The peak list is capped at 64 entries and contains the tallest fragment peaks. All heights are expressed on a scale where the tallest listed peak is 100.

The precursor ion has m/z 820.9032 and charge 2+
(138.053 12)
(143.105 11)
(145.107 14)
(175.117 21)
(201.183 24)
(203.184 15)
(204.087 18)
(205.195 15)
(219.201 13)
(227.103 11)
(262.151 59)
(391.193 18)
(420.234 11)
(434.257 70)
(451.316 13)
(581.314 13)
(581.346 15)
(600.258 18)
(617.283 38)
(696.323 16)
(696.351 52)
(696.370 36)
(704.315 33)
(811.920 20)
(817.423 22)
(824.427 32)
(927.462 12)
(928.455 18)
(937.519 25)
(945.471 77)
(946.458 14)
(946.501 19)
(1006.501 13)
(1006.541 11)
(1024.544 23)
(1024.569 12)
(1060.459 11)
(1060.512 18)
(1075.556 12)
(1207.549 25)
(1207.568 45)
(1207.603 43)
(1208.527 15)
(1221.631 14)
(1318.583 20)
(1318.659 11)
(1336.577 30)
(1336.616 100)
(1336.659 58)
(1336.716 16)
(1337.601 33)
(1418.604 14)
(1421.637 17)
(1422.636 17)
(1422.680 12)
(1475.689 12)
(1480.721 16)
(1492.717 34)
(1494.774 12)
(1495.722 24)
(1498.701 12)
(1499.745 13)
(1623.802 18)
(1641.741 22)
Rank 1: (itraq8)-EFDQLSPEESR - confident, 99%
Calculated monoisotopic mass: 1639.7996 Da | Precursor error: -4.7 ppm | Species: Felis catus | Neutral mass: 1639.792 Da
Fragment matches: 945.471 is y8; 434.257 is b1; 262.151 is y2; 696.351 is b3; 1207.568 is y10; 617.283 is y5; 704.315 is y6; 1024.544 is b6; 175.117 is y1; 391.193 is y3; 928.455 is y8-NH3; 600.258 is y5-NH3; 1006.501 is b6-H2O; 581.314 is b2; 927.462 is y8-H2O

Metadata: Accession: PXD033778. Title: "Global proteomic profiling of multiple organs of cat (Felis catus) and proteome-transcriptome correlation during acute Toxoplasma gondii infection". The material is from Felis catus. Experimental condition: time: 7 days post-infection. The peptides come from proteins digested with trypsin. The spectra were recorded on TripleTOF 5600.